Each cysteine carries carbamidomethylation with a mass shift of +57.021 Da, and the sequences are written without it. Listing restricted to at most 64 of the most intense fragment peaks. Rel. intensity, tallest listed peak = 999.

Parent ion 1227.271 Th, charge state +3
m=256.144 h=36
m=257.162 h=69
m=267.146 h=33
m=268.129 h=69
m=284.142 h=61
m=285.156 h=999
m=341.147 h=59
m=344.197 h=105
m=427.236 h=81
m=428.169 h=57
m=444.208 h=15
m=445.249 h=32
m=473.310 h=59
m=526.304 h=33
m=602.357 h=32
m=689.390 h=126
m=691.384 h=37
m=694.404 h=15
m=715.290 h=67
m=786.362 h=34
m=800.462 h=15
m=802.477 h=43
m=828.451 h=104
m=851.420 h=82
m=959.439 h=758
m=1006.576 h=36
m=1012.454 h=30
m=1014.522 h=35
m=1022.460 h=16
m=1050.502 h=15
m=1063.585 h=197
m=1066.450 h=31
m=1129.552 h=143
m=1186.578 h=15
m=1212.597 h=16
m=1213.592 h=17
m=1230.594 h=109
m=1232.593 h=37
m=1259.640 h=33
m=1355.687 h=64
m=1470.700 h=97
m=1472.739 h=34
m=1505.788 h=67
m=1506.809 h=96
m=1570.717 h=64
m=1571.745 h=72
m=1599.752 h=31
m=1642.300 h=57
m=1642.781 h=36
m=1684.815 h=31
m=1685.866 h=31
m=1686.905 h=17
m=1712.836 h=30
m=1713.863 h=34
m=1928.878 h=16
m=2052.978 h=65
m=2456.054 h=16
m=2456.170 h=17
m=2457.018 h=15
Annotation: [(257.162, "a3"), (267.146, "b3-H2O"), (268.129, "b3-NH3"), (285.156, "b3"), (341.147, "PQD internal"), (344.197, "PFV internal"), (444.208, "LSEN internal"), (445.249, "PFVT internal"), (473.310, "y4"), (602.357, "y5"), (689.390, "y6"), (691.384, "PFVTVF internal"), (802.477, "y7"), (1006.576, "y9"), (1063.585, "y10"), (1355.687, "y12"), (1470.700, "y13"), (1599.752, "y14"), (1712.836, "y15"), (2052.978, "y18")]
Match: NGIIPFVTVFHWDTPQDLEDEYGGFLSENIVK
How sure: probable
Could also be: nothing close
Modifications: none | Explained intensity: 47% | Bonds covered: 12 of 31 | Observed mass: 3678.791 Da

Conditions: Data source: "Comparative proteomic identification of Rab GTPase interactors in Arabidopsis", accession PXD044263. Sample source (organism): Arabidopsis thaliana. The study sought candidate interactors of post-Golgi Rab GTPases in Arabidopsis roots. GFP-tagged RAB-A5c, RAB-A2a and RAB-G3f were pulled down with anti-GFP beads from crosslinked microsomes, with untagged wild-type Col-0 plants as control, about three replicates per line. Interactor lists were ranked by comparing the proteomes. Liquid-grown seedling roots treated with NAA; DTSSP crosslinking, microsome solubilisation in CHAPS, anti-GFP magnetic bead co-IP; short SDS-PAGE, in-gel trypsin digestion; C18 nanoLC 60 min gradient, Q Exactive HF, top-12 HCD. The sample: strain: Col-0; material: roots; treatment: naphthyl acetic acid; dose: 5 µM; time: 3 days after treatment (17 days growth); medium: 0.3x Murashige and Skoog, 1% sucrose, liquid; extract: anti-GFP co-immunoprecipitation of crosslinked microsomes. For digestion, trypsin was used.